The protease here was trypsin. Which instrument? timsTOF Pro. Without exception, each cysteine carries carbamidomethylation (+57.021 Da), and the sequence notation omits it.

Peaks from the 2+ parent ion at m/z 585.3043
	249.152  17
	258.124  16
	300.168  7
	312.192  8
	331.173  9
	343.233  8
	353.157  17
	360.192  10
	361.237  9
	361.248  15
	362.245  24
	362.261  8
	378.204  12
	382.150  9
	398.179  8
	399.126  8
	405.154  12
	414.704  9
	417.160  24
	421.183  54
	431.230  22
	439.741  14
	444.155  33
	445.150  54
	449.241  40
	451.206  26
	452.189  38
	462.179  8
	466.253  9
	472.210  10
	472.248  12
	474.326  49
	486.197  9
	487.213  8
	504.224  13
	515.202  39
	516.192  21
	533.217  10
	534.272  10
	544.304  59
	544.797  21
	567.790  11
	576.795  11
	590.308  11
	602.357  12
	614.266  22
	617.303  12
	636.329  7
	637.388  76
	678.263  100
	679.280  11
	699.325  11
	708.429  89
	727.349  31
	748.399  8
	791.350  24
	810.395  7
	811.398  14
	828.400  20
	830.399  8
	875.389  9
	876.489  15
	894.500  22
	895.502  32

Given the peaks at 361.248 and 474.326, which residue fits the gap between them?
Between the peaks lies a gap of 113.078, matching leucine or isoleucine (L/I), for which the residue mass is 113.084.

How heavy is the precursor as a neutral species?
Using (m/z − 1.00728) × 2, the mass is 1168.594 Da.

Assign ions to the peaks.
y3 361.248, y4 474.326, y5 637.388, y6 708.429, y7 894.500, b3 462.179, b4 533.217, y3-H2O 343.233, y7-H2O 876.489, b3-CH4SO 398.179, b3-NH3 445.150, b4-H2O 515.202, b4-NH3 516.192, b5-H2O 678.263, b6-H2O 791.350, precursor-NH3++ 576.795, int WA 258.124, int YIT-H2O 360.192, int YIT 378.204, int WAY 421.183, int AYIT 449.241, int WAYI 534.272

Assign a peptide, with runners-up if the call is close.
QM[+15.9949]WAYITIK
Conf.: high, 99%
Alternatives: none found

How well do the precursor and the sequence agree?
Against the calculated m/z of 585.3048, the error is -0.9 ppm.

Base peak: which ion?
The peak at m/z 678.263 is the ion b5-H2O, which here means the first 5 residues (QMWAY), charge 1+ after loss of water.